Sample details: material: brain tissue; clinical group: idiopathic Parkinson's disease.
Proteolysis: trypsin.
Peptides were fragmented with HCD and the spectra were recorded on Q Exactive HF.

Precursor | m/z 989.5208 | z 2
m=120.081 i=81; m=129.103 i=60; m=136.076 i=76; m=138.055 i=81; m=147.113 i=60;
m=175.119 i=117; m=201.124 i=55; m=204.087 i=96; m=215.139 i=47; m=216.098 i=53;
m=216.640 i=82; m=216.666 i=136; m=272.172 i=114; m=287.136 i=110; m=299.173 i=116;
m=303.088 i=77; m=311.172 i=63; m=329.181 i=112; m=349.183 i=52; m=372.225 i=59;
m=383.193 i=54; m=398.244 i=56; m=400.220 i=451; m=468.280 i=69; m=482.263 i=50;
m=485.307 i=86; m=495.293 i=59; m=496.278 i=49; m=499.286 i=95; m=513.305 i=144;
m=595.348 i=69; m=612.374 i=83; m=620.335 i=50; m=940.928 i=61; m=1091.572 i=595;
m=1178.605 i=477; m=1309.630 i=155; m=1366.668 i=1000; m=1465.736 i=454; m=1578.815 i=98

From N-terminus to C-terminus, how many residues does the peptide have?
Length: 20 residues.

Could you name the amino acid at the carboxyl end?
That is arginine (R).

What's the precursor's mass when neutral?
Evaluating 2 × (m/z − 1.00728) gives 1977.027 Da.

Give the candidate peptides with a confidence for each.
LTNALVGMSPSSSLSALSSR, probability 0.99

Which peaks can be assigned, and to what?
y1 at 175.12, int. SL at 201.12, b2 at 215.14, int. TN at 216.10, int. TNA at 287.14, int. NAL at 299.17, b3-H2O at 311.17, b3 at 329.18, y3 at 349.18, a4 at 372.23, b4-NH3 at 383.19, int. NALV at 398.24, b4 at 400.22, a5 at 485.31, b5-H2O at 495.29, b5-NH3 at 496.28, b5 at 513.31, b6-NH3 at 595.35, b6 at 612.37, y6 at 620.34, y11 at 1091.57, y12 at 1178.61, y14 at 1366.67, y15 at 1465.74, y16 at 1578.82

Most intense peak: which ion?
You are looking at y14 at m/z 1366.668, which corresponds to the last 14 residues (GMSPSSSLSALSSR), charge 1+.

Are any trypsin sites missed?
No missed sites.

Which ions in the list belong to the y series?
y1, y3, y6, y11, y12, y14, y15 and y16.

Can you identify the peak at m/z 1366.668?
m/z 1366.668 is identified as y14, representing the last 14 residues (GMSPSSSLSALSSR), charge 1+.